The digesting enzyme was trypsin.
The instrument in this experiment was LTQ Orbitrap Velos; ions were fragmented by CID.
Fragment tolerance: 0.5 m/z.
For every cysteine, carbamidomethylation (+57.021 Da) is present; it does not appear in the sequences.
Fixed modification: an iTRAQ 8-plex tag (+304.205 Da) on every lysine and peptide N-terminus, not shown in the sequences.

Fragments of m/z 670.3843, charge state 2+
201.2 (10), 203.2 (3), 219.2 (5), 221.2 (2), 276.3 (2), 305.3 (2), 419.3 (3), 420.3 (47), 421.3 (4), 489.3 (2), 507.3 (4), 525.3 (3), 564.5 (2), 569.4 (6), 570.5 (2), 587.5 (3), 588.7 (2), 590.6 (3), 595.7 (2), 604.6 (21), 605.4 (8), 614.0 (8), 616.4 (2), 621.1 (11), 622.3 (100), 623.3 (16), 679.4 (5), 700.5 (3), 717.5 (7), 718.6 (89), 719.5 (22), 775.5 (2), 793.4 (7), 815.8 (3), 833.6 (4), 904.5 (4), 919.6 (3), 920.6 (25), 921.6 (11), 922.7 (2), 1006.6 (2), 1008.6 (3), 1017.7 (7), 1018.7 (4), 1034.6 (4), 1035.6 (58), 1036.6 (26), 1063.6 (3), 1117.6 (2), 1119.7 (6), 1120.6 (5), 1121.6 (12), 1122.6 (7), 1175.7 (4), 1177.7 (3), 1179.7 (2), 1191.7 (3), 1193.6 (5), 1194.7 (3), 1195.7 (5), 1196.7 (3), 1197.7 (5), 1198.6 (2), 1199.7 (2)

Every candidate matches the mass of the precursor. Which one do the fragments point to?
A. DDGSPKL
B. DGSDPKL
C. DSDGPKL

Answer: C
b and y ions matched: 5 for A, 5 for B and 9 for C.

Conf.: 99%
Fragment matches: b3 622.3, y4 718.6, b1 420.3, y6 920.6, y4 M+1 719.5, b3 M+1 623.3, y6 M+1 921.6, b4 679.4, y5 833.6, b2 507.3, b1 M+1 421.3, y4-H2O 700.5, b6-NH3 1191.7, y2 564.5, b2-H2O 489.3